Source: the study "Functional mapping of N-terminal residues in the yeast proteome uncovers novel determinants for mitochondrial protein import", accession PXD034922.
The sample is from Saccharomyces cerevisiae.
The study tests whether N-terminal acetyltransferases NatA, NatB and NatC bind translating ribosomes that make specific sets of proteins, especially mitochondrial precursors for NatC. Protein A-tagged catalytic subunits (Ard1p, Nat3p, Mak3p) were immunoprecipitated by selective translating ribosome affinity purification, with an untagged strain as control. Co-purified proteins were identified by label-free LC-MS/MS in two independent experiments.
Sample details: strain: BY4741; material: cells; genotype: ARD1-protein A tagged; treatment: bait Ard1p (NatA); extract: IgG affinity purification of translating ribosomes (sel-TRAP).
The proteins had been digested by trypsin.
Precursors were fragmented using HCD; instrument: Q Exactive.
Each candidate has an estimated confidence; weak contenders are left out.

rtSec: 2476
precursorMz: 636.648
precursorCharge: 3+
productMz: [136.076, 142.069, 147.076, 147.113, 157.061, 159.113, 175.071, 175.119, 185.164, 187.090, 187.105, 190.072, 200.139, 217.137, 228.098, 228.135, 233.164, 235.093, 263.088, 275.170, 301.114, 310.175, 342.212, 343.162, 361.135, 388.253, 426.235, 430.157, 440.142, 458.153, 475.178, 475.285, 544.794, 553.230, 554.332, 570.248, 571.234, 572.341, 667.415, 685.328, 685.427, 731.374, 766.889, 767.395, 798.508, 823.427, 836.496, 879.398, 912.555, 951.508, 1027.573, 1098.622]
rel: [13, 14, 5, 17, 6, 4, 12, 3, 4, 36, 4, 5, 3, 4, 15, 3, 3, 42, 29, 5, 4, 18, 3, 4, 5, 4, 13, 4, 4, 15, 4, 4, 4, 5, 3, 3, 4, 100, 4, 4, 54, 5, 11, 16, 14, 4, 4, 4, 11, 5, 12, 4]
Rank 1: MMIAATNSHDSIVNIYK (confidence 99%)
Modifications: none | Intensity explained: 30% | Species: Saccharomyces cerevisiae | Observed mass: 1906.922 Da
Labelled peaks: imm(Y) 136.076, y2-NH3 2+ 147.076, y1 147.113, a2 235.093, b2 263.088, y2 310.175, y9 2+ 544.794, b11-H2O 2+ 571.234, y13 2+ 731.374, y14 2+ 766.889, y14 2+ isotope 767.395, y15 2+ 823.427, y7 836.496, y8 951.508